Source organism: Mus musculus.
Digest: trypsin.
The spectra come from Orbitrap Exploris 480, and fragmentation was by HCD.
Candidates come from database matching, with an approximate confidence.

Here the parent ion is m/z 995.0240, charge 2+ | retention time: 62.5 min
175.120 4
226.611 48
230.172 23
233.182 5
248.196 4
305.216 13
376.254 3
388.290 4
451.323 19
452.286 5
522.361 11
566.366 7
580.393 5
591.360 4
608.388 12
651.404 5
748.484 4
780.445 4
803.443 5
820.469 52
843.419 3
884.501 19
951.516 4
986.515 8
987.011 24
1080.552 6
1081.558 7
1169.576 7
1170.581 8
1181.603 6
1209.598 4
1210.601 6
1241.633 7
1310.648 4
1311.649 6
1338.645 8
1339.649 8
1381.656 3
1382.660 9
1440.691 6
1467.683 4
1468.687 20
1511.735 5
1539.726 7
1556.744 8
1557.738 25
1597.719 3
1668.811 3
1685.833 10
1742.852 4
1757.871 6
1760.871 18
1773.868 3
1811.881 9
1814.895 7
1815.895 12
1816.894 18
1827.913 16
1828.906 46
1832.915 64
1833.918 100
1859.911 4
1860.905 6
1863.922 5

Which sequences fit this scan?
[+304.2071]-FRPDMEEEEAK[+304.2071] (firm)

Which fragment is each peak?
{"451.323": "y_1 +K[+304.2071]", "522.361": "y_2 +A", "651.404": "y_3 +E", "780.445": "y_4 +E", "1169.576": "y_7 +MEE", "1381.656": "y_9 +PD", "452.286": "b_1 +[+304.2071]-F", "608.388": "b_2 +R", "820.469": "b_4 +PD", "951.516": "b_5 +M", "1080.552": "b_6 +E", "1209.598": "b_7 +E", "1338.645": "b_8 +E", "1467.683": "b_9 +E", "591.360": "b_2-NH3", "803.443": "b_4-NH3", "580.393": "a_2", "1181.603": "a_7", "1310.648": "a_8", "986.515": "precursor-NH3++", "305.216": "tag ion", "1081.558": "b_6 isotope", "1170.581": "y_7 isotope", "1339.649": "b_8 isotope"}

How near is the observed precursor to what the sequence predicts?
The computed m/z is 995.0158; the error is therefore +8.3 ppm.